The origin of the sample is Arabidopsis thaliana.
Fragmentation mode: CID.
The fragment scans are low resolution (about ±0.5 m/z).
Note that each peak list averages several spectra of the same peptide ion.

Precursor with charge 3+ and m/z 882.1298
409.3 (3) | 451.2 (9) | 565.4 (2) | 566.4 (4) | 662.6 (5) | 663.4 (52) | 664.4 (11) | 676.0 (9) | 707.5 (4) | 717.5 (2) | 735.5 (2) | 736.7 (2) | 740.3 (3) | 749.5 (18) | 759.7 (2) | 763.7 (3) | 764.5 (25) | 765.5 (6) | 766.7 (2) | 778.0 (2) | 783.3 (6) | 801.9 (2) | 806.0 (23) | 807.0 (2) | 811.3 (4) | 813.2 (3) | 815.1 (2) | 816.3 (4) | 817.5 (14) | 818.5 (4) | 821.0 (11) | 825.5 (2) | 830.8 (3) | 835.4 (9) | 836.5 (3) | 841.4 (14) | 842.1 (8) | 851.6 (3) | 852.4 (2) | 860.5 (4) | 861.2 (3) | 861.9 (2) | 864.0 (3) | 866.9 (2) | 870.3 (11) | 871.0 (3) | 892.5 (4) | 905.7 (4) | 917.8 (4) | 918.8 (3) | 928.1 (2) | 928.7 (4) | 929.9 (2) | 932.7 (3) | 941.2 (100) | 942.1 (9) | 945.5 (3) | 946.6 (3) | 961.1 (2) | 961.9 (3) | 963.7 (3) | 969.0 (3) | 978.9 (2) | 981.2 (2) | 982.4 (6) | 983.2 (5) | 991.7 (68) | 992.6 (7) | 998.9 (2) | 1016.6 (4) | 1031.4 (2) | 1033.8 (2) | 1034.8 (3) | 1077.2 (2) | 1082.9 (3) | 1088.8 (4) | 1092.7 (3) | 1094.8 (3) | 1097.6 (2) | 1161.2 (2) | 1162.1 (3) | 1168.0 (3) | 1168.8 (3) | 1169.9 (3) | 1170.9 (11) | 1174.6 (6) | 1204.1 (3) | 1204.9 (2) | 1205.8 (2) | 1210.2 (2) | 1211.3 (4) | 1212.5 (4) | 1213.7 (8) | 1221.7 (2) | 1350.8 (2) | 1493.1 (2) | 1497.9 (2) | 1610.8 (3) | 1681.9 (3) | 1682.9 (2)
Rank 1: (itraq8)-C(cam)EIGQSLEEFLAQATPDK(itraq8), 0.99
Modifications: an iTRAQ 8-plex tag on the N-terminus, carbamidomethylation on C1 and an iTRAQ 8-plex tag on K18 | Molecular formula: C101[13C]14H186N28[15N]2O38S | Protein match: Sedoheptulose-1,7-bisphosphatase, chloroplastic (At3g55800, P46283)
Fragment assignments:
* 451.2 = y(1)
* 663.4 = y(3)
* 664.4 = y(3) iso1
* 676.0 = b(9)(2+)
* 707.5 = b(3)
* 749.5 = b(10)(2+)
* 764.5 = y(4) or b(4)
* 806.0 = b(11)(2+)
* 817.5 = y(5)-18
* 835.4 = y(5)
* 836.5 = y(5) iso1
* 841.4 = b(12)(2+)
* 892.5 = b(5)
* 941.2 = y(14)(2+) or b(14)(2+)
* 945.5 = y(6)-18
* 991.7 = b(15)(2+)
* 1016.6 = y(7)-18
* 1092.7 = b(7)
* 1221.7 = b(8)
* 1350.8 = b(9)
* 1497.9 = b(10)
* 1610.8 = b(11)
* 1681.9 = b(12)
* 1682.9 = b(12) iso1